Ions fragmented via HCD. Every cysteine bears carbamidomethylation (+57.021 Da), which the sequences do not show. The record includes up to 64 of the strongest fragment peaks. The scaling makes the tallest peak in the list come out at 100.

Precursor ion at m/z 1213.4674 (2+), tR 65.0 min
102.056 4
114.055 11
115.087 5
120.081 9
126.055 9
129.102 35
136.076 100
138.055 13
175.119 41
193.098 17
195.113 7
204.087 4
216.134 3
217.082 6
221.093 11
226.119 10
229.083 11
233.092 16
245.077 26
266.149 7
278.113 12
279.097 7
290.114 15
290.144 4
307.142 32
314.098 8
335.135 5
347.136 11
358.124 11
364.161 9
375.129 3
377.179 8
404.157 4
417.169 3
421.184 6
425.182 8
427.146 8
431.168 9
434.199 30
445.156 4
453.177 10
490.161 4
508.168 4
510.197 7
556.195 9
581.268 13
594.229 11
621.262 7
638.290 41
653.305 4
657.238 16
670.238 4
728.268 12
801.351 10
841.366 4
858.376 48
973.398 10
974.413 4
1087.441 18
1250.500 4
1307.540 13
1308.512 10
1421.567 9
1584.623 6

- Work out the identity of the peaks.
  m/z 120.08: Imm-F
m/z 136.08: Imm-Y
m/z 175.12: y1+
m/z 193.10: internal-GY-CO
m/z 221.09: internal-GY
m/z 278.11: internal-YN
m/z 279.10: internal-YD
m/z 290.14: y2+
m/z 307.14: a4+
m/z 335.14: b4+
m/z 377.18: y3+
m/z 417.17: y4-NH3+
m/z 425.18: internal-GYGF
m/z 431.17: b6-H2O+
m/z 434.20: y4+
m/z 508.17: internal-DDYN
m/z 581.27: y5+
m/z 594.23: b7-H2O+
m/z 621.26: y6-NH3+
m/z 638.29: y6+
m/z 801.35: y7+
m/z 858.38: y8+
m/z 973.40: y9+
m/z 1087.44: y10+
m/z 1250.50: y11+
m/z 1307.54: y12+
m/z 1421.57: y13+
m/z 1584.62: y14+

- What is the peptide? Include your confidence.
  GGGYGGYDDYNGYNDGYGFGSDR [98%]

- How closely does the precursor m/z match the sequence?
  theoretical_mz=1213.4651; error=+1.9 ppm.

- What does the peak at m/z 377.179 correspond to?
  At m/z 377.179 the ion is y3+, which denotes the last 3 residues (SDR), charge 1+.